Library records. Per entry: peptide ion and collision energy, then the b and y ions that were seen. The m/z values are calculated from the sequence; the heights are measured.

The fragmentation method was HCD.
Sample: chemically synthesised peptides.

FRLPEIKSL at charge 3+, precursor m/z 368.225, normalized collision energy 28
132.102 50 y1
209.134 50 b3^2
219.134 80 y2
230.660 20 y4^2
257.660 30 b4^2
304.177 639 b2
322.182 20 b5^2
343.708 100 y6^2
347.229 310 y3
417.261 999 b3
460.313 190 y4
478.300 50 y8^2
486.287 40 b8^2
514.314 10 b4
589.356 70 y5
643.356 230 b5
686.408 30 y6
756.440 50 b6

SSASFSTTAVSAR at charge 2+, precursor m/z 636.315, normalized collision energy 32
175.071 140 b2
175.119 60 y1
246.108 110 b3
246.156 30 y2
333.140 110 b4
333.188 160 y3
432.257 120 y4
480.209 20 b5
503.294 190 y5
604.341 270 y6
705.389 380 y7
792.421 999 y8
939.489 450 y9
1026.521 390 y10
1097.559 100 y11

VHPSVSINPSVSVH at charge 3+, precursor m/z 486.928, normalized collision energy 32
156.077 779 y1
237.135 939 b2
255.145 180 y2
304.164 80 b6^2
313.169 909 y6^2
334.187 20 b3
342.177 400 y3
370.190 60 y7^2
417.727 20 b8^2
421.219 80 b4
441.246 250 y4
520.288 160 b5
528.278 420 y5
607.320 819 b6
625.330 999 y6
720.404 190 b7
739.373 110 y7
834.447 150 b8
939.489 20 y9

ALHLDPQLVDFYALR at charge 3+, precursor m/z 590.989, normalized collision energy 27
175.119 50 y1
288.203 50 y2
322.187 50 b3
324.179 30 b6^2
335.190 30 y5^2
359.240 140 y3
388.208 270 b7^2
435.271 20 b4
442.237 20 y7^2
444.751 380 b8^2
494.285 60 b9^2
522.303 280 y4
550.298 220 b5
551.798 20 b10^2
611.335 30 y10^2
669.372 320 y5
775.410 589 b7
784.399 999 y6
883.467 340 y7
888.494 380 b8
987.562 30 b9
996.551 130 y8
1102.589 50 b10